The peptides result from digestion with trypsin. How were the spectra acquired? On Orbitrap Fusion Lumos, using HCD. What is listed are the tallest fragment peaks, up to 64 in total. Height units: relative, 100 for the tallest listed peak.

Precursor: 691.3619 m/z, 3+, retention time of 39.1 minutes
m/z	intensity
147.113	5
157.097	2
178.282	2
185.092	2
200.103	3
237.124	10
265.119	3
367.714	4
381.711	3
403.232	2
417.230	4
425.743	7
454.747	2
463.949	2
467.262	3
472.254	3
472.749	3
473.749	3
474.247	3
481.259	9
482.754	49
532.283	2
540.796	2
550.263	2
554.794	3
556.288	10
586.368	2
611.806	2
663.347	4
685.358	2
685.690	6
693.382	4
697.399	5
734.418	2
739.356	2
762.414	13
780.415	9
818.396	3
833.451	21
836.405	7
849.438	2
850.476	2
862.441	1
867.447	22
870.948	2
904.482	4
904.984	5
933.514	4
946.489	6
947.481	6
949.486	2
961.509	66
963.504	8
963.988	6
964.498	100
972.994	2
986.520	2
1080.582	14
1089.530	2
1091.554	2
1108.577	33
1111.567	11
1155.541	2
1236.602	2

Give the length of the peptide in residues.
Its length is 17 residues.

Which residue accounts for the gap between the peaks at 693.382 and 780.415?
Subtraction gives 87.033, which matches the residue mass of serine (S) (87.032).

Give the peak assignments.
* 147.11 = y1 +K
* 693.38 = y5
* 780.42 = y6 +S
* 867.45 = y7 +S
* 964.50 = y8 +P
* 482.75 = y8++
* 1111.57 = y9 +F
* 556.29 = y9++
* 904.48 = y15++
* 265.12 = b2 +TY
* 550.26 = b4 +ER
* 663.35 = b5 +L
* 762.41 = b6 +V
* 381.71 = b6++
* 833.45 = b7 +A
* 417.23 = b7++
* 961.51 = b8 +Q
* 481.26 = b8++
* 1108.58 = b9 +F
* 554.79 = b9++
* 849.44 = y7-H2O
* 946.49 = y8-H2O
* 947.48 = y8-NH3
* 473.75 = y8-H2O++
* 611.81 = y10-NH3++
* 472.25 = b8-H2O++
* 472.75 = b8-NH3++
* 1091.55 = b9-NH3
* 237.12 = a2
* 734.42 = a6
* 933.51 = a8
* 1080.58 = a9
* 685.36 = prec-H2O+++
* 685.69 = prec-NH3+++
* 157.10 = PS-CO internal
* 185.09 = PS internal
* 200.10 = AQ internal
* 474.25 = y8-H2O++ isotope
* 904.98 = y15++ isotope

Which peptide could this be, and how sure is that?
TYERLVAQFPSSGRFWK (near certain)

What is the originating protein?
Cleavage stimulation factor subunit 3 (CSTF3, Q12996, Homo sapiens), residues 53 to 69 (other genes whose proteins hold it: 1).